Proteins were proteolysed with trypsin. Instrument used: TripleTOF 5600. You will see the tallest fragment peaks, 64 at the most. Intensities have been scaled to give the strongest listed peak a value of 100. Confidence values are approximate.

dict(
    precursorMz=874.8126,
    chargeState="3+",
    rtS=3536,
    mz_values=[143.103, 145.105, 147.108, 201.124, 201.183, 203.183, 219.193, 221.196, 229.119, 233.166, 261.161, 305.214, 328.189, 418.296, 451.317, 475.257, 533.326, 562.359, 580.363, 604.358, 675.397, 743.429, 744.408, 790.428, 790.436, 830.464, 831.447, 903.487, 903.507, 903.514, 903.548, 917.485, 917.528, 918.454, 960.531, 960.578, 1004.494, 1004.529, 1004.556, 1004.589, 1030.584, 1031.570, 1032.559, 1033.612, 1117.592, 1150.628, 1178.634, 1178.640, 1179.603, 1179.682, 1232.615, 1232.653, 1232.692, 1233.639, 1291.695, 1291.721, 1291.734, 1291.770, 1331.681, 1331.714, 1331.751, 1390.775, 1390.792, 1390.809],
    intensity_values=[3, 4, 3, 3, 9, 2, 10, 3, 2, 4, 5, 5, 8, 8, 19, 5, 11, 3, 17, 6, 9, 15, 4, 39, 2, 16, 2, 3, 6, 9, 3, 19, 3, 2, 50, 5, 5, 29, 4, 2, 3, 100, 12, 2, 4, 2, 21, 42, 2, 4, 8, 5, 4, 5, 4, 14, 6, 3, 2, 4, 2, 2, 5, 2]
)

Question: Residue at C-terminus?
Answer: That is lysine (K).

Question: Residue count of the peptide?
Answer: Residues: 19.

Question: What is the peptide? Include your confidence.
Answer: (+304.21)-IDAADLGAFLVDISSSYEK(+304.21)
Probability: 99%
Other contenders: nothing close

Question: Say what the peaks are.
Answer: 451.317 y1; 580.363 y2; 743.429 y3; 830.464 y4; 917.485 y5; 1004.529 y6; 1117.592 y7; 1232.615 y8; 1331.714 y9; 418.296 b1; 533.326 b2; 604.358 b3; 675.397 b4; 790.428 b5; 903.507 b6; 960.531 b7; 1031.570 b8; 1178.634 b9; 1291.721 b10; 1390.792 b11; 562.359 y2-H2O; 201.124 internal IS; 229.119 internal DL; 233.166 internal FL-CO; 261.161 internal FL; 328.189 internal LVD; 475.257 internal FLVD; 305.214 intact tag

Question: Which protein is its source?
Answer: Transmembrane protein (Ahy_A03g010258, A0A445DLS6), residues 157 to 175.

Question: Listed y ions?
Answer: y1, y2, y3, y4, y5, y6, y7, y8 and y9.

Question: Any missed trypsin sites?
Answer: It has none.

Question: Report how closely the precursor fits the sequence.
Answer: The theoretical m/z is 874.8089, which gives an error of +4.2 ppm.